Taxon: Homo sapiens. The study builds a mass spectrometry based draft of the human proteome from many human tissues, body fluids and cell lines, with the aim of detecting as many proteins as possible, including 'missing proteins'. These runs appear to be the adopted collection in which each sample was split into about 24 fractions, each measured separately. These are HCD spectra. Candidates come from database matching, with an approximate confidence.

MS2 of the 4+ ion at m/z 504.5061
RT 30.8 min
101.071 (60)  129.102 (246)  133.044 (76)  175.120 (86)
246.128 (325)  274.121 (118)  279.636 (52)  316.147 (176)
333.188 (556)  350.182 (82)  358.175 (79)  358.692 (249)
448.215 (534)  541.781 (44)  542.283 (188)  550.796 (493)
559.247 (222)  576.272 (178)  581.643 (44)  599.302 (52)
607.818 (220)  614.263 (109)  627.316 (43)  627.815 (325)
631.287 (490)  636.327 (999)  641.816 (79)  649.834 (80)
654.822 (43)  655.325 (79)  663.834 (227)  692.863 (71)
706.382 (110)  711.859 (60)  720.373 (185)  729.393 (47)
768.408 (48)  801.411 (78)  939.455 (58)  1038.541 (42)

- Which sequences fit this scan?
  C(cam)LKNDLGNPRGTLQDGTR [high]

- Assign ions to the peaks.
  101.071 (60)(imm(Q))  129.102 (246)(unassigned)  133.044 (76)(a(1))  175.120 (86)(y(1))
246.128 (325)(a(2))  274.121 (118)(b(2))  279.636 (52)(y(5)-H2O^2)  316.147 (176)(b(5)^2)
333.188 (556)(y(3))  350.182 (82)(unassigned)  358.175 (79)(int KND)  358.692 (249)(unassigned)
448.215 (534)(y(4))  541.781 (44)(y(10)-H2O^2)  542.283 (188)(y(10)-NH3^2)  550.796 (493)(y(10)^2)
559.247 (222)(y(5)-NH3)  576.272 (178)(y(5))  581.643 (44)(unassigned)  599.302 (52)(y(11)-NH3^2)
607.818 (220)(y(11)^2)  614.263 (109)(b(5)-NH3)  627.316 (43)(y(12)-H2O^2)  627.815 (325)(y(12)-NH3^2)
631.287 (490)(b(5))  636.327 (999)(y(12)^2)  641.816 (79)(unassigned)  649.834 (80)(unassigned)
654.822 (43)(b(12)-H2O^2)  655.325 (79)(b(12)-NH3^2)  663.834 (227)(b(12)^2)  692.863 (71)(y(13)^2)
706.382 (110)(unassigned)  711.859 (60)(b(13)-NH3^2)  720.373 (185)(b(13)^2)  729.393 (47)(unassigned)
768.408 (48)(unassigned)  801.411 (78)(unassigned)  939.455 (58)(unassigned)  1038.541 (42)(unassigned)

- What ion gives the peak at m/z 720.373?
  The peak at m/z 720.373 comes from b(13)^2, that is, the first 13 residues (CLKNDLGNPRGTL), charge 2+.

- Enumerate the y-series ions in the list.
  y1, y3, y4, y5, y10, y11, y12 and y13.